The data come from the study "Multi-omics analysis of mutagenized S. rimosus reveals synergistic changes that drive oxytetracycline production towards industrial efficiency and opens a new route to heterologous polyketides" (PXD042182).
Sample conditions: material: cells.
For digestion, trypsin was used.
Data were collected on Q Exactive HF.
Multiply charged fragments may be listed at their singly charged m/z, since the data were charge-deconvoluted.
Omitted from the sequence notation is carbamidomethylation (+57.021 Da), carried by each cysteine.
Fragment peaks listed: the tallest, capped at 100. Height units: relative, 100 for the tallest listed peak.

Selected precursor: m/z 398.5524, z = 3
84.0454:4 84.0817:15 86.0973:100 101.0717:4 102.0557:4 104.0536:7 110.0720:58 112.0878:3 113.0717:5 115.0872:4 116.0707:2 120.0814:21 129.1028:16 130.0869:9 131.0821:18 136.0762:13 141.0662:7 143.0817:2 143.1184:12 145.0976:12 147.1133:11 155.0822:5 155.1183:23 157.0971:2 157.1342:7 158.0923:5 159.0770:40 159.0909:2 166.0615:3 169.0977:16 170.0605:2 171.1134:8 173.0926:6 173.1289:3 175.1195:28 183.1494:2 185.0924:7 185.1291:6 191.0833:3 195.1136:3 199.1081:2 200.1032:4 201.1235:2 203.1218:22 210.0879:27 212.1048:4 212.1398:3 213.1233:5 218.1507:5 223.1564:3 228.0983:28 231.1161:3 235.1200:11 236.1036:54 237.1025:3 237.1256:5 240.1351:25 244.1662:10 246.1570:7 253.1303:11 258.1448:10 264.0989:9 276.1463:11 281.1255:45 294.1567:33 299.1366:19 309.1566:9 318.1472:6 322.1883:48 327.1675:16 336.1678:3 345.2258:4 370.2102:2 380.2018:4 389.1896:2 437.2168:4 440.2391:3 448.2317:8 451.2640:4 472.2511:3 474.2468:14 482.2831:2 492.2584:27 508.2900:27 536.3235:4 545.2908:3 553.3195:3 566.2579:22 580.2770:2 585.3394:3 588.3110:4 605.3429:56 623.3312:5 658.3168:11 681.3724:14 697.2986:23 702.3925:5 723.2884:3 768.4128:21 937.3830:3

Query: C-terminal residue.
R = arginine.

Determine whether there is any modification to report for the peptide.
No, there is none to report.

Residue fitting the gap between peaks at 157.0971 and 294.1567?
The gap is 137.0596, which matches histidine (H), residue mass 137.0589.

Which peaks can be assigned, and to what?
175.1195 -> y1+ +R, 451.2640 -> y3+ +YL, 508.2900 -> y4+ +G, 605.3429 -> y5+ +P, 702.3925 -> y6+ +P, 157.0971 -> b2+ +GV, 294.1567 -> b3+ +H, 492.2584 -> b5+ +PT, 158.0923 -> y1-NH3+, 588.3110 -> y5-NH3+, 276.1463 -> b3-H2O+, 474.2468 -> b5-H2O+, 129.1028 -> a2+, 318.1472 -> PGY internal, 336.1678 -> HPT internal, 86.0973 -> imm(L/I), 110.0720 -> imm(H), 112.0878 -> imm(R-NH3), 136.0762 -> imm(Y)

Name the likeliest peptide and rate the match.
{"GVHPTPPGYLR": 0.99}

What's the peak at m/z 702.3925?
Ion: y6+. m/z: 702.3925. Corresponds to the last 6 residues (PPGYLR), charge 1+.

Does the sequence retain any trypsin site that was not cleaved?
Missed cleavages: none.

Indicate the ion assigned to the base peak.
m/z 86.0973 is identified as imm(L/I), representing the immonium ion of leucine or isoleucine.

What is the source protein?
Putrescine aminotransferase (patA1, A0ABY3YVX3), residues 209 to 219.